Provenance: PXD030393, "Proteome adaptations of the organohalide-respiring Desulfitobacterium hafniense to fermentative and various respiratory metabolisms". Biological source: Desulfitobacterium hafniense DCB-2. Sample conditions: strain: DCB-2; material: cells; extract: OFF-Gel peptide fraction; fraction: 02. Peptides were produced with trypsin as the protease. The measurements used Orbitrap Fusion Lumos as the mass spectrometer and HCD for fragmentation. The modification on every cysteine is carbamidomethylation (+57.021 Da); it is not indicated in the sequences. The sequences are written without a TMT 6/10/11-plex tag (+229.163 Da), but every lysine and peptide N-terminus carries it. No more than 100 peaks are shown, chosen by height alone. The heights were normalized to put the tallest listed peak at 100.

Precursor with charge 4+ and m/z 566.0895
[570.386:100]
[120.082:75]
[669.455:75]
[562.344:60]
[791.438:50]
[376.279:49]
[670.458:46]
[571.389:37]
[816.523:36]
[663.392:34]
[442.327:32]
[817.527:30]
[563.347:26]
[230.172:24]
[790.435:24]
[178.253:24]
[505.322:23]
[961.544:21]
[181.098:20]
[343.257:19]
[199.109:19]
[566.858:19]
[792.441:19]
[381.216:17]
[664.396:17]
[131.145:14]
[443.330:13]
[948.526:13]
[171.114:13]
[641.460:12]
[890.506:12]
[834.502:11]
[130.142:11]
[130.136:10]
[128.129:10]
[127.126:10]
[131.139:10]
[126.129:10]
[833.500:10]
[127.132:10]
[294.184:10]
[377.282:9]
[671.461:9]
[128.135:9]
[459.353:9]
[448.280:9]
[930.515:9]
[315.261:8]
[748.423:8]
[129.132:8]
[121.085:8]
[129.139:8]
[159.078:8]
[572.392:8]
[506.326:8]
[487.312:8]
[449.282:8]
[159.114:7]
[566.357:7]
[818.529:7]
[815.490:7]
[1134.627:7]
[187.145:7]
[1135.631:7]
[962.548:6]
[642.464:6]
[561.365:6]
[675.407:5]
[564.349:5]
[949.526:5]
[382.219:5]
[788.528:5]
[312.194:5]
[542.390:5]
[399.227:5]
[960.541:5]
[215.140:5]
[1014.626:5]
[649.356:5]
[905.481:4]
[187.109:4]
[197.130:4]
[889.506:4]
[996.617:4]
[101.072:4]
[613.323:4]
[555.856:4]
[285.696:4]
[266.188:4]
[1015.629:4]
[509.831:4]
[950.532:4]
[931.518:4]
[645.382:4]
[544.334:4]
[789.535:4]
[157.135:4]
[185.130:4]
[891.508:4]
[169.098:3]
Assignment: LVQVFPTISVDGLTGEK [confident]
Modifications: only the fixed ones
Formula: C98[13C]8H175N21[15N]2O30
Matched intensity: 79%
Bond coverage: 13 of 16
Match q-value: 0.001
Protein match: Extracellular ligand-binding receptor (Dhaf_4926, B8G0I4)
Position in protein: 353-369
Measured neutral mass: 2260.329 Da
Residues the ladder does not order: P6-T7, S9-V10, G12-L13
Fragment ions: 101.072 immonium Q, 120.082 immonium F, 121.085 immonium F isotope, 126.129 reporter, 127.126 reporter, 127.132 reporter, 128.129 reporter, 128.135 reporter, 129.132 reporter, 129.139 reporter, 130.136 reporter, 130.142 reporter, 131.139 reporter, 131.145 reporter, 159.078 int. TG, 159.114 int. SV-CO, 169.098 int. SV-H2O, 171.114 int. GL, 181.098 int. PT-H2O, 187.109 int. SV, 187.145 int. TI-CO, 197.130 int. TI-H2O, 199.109 int. PT, 215.140 int. TI, 230.172 whole tag, 294.184 int. PTI-H2O, 312.194 int. PTI, 315.261 a1, 343.257 b1, 376.279 y1, 377.282 y1 isotope, 399.227 int. PTIS, 442.327 b2, 443.330 b2 isotope, 487.312 y2-H2O, 505.322 y2, 506.326 y2 isotope, 542.390 a3, 544.334 y3-H2O, 562.344 y3, 563.347 y3 isotope, 564.349 y3 2nd isotope, 570.386 b3, 571.389 b3 isotope, 572.392 b3 2nd isotope, 613.323 int. PTISVD, 641.460 a4, 642.464 a4 isotope, 645.382 y4-H2O, 663.392 y4, 664.396 y4 isotope, 669.455 b4, 670.458 b4 isotope, 671.461 b4 2nd isotope, 788.528 a5, 789.535 a5 isotope, 815.490 y6-H2O, 816.523 b5, 817.527 b5 isotope, 818.529 b5 2nd isotope, 833.500 y6, 930.515 y7-H2O, 931.518 y7-H2O isotope, 948.526 y7, 949.526 y7 isotope, 950.532 y7 2nd isotope, 996.617 b7-H2O, 1014.626 b7, 1015.629 b7 isotope, 1134.627 y9, 1135.631 y9 isotope